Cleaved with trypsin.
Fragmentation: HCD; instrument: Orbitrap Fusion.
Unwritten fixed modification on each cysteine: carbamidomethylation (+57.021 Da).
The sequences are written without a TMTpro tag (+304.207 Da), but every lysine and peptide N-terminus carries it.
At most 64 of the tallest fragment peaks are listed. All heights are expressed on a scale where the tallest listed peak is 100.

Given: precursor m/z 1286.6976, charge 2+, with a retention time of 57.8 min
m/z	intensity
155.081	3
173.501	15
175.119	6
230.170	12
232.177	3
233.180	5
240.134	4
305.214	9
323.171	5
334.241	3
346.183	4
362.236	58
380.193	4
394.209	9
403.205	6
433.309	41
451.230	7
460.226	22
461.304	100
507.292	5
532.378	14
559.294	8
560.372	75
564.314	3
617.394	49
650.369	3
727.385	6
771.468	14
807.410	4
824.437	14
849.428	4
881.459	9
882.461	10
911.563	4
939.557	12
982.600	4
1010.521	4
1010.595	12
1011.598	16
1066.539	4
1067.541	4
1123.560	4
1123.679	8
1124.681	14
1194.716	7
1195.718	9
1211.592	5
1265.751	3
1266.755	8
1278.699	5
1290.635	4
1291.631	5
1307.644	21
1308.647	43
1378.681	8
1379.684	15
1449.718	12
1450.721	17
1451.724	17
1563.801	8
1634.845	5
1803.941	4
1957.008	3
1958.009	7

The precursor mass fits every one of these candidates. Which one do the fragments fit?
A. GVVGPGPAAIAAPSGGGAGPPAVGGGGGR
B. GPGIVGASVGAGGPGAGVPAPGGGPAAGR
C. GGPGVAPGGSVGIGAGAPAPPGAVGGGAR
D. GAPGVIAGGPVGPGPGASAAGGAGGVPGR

GVVGPGPAAIAAPSGGGAGPPAVGGGGGR, listed as A.

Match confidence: very strong
Labelled peaks:
- 155.081: GP internal
- 175.119: y1
- 240.134: PAA internal
- 305.214: whole tag
- 323.171: PGPA internal
- 334.241: a1
- 346.183: y4
- 362.236: b1
- 394.209: PGPAA internal
- 403.205: y5
- 433.309: a2
- 460.226: y6
- 461.304: b2
- 507.292: PGPAAI internal
- 532.378: a3
- 559.294: y7
- 560.372: b3
- 617.394: b4
- 727.385: y9
- 771.468: b6
- 807.410: y10-NH3
- 824.437: y10
- 881.459: y11
- 882.461: y11 M+1
- 911.563: a8
- 939.557: b8
- 982.600: a9
- 1010.595: b9
- 1066.539: y14
- 1067.541: y14 M+1
- 1123.560: y15
- 1123.679: b10
- 1194.716: b11
- 1195.718: b11 M+1
- 1265.751: b12
- 1307.644: y17
- 1378.681: y18
- 1449.718: y19
- 1450.721: y19 M+1
- 1451.724: y19 M+2